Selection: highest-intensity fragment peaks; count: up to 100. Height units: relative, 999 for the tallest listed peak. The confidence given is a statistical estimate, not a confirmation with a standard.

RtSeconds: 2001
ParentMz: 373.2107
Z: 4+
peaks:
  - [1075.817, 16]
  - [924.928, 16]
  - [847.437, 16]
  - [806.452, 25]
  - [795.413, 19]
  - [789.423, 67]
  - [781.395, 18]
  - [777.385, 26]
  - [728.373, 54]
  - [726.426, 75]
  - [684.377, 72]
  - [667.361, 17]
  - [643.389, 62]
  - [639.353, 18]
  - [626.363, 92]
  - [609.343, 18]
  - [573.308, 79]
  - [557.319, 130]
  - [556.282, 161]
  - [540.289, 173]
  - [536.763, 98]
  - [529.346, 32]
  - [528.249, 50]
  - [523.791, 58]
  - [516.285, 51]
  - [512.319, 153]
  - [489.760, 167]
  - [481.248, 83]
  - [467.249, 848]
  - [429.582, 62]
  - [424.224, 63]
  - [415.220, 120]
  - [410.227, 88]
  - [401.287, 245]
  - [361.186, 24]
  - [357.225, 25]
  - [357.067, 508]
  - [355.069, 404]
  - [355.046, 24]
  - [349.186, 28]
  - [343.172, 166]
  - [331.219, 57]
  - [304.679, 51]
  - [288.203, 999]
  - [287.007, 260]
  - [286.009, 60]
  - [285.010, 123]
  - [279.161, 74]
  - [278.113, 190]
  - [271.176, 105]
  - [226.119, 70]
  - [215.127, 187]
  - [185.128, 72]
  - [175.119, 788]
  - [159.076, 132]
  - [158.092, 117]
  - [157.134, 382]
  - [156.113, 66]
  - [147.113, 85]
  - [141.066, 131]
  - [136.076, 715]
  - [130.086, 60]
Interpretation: GERVNKYNQLLR, 99%
Modifications: none | Precursor error: -1.6 ppm | Share of listed intensity explained: 50% | Cleavages seen: 8 of 11 | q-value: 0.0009
What each peak is: 175.119 -> y1; 288.203 -> y2; 401.287 -> y3; 529.346 -> y4; 643.389 -> y5; 806.452 -> y6; 343.172 -> b3; 556.282 -> b5; 684.377 -> b6; 847.437 -> b7; 424.224 -> b7(2+); 481.248 -> b8(2+); 158.092 -> y1-17; 271.176 -> y2-17; 512.319 -> y4-17; 626.363 -> y5-17; 789.423 -> y6-17; 516.285 -> y8-17(2+); 415.220 -> b7-18(2+); 536.763 -> b9-17(2+); 159.076 -> a2; 278.113 -> internal YN; 136.076 -> Imm-Y

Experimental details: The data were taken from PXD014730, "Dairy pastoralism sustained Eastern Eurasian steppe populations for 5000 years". Sample conditions: organism: Homo sapiens (ancient); material: dental calculus; extract: demineralized, SP3 protein extraction. The peptides come from proteins digested with trypsin. The experiment used Q Exactive as its mass spectrometer.